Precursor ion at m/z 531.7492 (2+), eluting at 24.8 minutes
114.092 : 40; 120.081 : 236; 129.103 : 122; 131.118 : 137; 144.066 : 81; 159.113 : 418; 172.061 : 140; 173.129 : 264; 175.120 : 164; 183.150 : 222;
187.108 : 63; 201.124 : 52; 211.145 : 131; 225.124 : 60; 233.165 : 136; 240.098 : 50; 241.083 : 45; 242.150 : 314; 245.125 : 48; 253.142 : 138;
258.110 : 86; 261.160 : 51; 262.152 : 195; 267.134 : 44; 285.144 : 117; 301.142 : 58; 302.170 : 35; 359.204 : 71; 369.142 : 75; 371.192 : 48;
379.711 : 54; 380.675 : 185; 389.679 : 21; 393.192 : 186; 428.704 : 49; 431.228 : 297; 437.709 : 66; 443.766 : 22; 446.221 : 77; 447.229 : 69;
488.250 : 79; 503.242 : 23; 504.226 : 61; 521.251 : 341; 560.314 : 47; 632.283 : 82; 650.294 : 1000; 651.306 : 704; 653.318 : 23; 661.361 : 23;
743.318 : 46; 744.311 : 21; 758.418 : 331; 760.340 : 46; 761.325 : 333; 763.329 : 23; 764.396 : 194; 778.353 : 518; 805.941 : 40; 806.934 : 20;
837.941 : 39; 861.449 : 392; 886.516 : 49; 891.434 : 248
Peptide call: (+42.01)-ELQEQMSR 0.99
PTMs: acetylation on the N-terminus
Error: +2.5 ppm
Bonds covered: 7 of 7
Protein match: eIF5-mimic protein 2 (BZW1, Q7L1Q6)
Location: 260-267
Species: Homo sapiens
Neutral mass: 1061.484 Da
Labelled peaks:
- 144.066: a(1)
- 172.061: b(1)
- 175.120: y(1)
- 240.098: QE-H2O internal
- 242.150: LQ internal
- 245.125: y(2)-NH3
- 258.110: QE internal
- 262.152: y(2)
- 267.134: b(2)-H2O
- 285.144: b(2)
- 371.192: LQE internal
- 380.675: y(6)-H2O++
- 389.679: y(6)++
- 393.192: y(3)
- 437.709: y(7)-NH3++
- 446.221: y(7)++
- 503.242: y(4)-H2O
- 504.226: y(4)-NH3
- 521.251: y(4)
- 632.283: y(5)-H2O
- 650.294: y(5)
- 760.340: y(6)-H2O
- 761.325: y(6)-NH3
- 778.353: y(6)
- 891.434: y(7)

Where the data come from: The sample was prepared from Homo sapiens. Cleaved with trypsin. Method used for fragmentation: HCD.